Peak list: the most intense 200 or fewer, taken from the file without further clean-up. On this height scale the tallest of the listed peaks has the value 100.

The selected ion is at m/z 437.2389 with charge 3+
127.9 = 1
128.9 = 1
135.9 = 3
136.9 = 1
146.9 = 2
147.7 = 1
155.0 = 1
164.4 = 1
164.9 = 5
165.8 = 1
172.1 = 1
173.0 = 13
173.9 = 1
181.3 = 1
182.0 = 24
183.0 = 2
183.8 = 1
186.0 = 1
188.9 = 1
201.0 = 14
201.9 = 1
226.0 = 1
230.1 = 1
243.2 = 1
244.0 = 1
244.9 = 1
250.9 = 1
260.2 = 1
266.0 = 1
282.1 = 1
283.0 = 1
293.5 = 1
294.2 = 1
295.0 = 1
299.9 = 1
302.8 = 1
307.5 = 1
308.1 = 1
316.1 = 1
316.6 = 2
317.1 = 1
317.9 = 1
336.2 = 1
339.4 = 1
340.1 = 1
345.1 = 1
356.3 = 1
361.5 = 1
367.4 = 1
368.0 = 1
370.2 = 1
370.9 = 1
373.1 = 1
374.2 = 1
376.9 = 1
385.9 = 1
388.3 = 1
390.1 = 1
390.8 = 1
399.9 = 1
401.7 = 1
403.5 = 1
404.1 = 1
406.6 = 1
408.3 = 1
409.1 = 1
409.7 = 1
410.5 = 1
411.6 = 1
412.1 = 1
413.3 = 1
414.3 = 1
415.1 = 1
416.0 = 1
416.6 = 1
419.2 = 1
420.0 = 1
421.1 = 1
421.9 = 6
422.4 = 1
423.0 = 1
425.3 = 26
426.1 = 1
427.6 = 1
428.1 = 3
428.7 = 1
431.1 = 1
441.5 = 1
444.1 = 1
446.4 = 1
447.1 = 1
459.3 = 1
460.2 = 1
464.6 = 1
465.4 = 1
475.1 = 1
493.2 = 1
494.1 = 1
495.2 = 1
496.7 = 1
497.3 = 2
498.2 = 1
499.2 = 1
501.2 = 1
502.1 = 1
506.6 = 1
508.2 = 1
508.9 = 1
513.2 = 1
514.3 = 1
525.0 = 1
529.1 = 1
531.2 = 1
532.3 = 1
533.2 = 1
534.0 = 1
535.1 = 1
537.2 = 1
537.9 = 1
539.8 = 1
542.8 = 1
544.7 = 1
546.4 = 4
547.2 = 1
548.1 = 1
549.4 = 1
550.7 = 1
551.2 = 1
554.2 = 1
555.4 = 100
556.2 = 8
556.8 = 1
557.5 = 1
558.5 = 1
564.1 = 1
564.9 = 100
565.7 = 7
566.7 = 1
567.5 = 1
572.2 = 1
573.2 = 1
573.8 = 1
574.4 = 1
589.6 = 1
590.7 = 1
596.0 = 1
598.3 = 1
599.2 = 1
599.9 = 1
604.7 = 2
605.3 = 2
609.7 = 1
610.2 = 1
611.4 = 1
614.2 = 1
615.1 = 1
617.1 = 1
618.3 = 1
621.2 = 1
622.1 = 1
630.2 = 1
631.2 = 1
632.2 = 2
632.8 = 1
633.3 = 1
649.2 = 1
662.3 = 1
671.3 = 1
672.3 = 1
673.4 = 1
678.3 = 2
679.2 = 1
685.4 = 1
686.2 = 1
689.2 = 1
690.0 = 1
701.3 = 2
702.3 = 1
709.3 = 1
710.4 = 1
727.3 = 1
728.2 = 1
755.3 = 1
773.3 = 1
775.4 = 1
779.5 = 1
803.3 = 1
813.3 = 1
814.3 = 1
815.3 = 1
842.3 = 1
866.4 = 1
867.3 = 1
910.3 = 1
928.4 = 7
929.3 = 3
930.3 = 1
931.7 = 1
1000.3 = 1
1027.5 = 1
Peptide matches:
1) TVDKSTGKPTLY | very likely
Formula: C58H96N14O20; Monoisotopic mass: 1308.6925 Da; Error: +1.8 ppm; Intensity explained: 65%; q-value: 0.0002; Protein's organism: Homo sapiens; Neutral mass: 1308.695 Da; Stretches of unproven order: D3-L11
Fragment annotation: y10++ 555.4, b11++ 564.9, y1 182.0, b2 201.0, a2 173.0, y10-H2O++ 546.4, immonium Y 135.9, y11++ 604.7

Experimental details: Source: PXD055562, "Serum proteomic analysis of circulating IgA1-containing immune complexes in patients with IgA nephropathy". Origin (species): Homo sapiens. Digestion of the proteins employed trypsin. The mass spectrometer used for acquisition was LTQ Orbitrap Velos. Fragment masses are of low resolution, good to about 0.5 m/z.